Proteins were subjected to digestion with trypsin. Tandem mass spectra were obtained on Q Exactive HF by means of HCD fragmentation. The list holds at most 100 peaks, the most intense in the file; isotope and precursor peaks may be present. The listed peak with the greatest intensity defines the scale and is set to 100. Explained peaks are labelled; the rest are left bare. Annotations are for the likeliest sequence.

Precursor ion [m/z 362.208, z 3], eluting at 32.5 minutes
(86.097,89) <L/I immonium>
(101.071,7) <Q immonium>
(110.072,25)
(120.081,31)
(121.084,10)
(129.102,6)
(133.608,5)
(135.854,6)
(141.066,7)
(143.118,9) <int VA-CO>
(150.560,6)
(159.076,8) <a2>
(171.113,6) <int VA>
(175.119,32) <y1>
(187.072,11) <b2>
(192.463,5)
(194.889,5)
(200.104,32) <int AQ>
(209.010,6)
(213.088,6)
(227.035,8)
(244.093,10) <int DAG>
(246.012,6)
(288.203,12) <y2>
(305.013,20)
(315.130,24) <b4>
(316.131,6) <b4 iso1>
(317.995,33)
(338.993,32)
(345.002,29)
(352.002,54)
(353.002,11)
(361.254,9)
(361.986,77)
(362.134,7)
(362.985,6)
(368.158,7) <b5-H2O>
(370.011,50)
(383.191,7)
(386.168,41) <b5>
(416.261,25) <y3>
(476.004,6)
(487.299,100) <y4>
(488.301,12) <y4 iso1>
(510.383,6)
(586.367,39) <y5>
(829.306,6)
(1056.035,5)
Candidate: ADAGAIVAQLR
Conf.: almost certain
Next best: none
Modified residues: none
Chemical formula: C46H81N15O15
Calculated monoisotopic mass: 1083.6037 Da
Intensity explained: 49%
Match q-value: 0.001
Observed mass: 1083.602 Da
Stretches of unproven order: A1-D2, A3-G4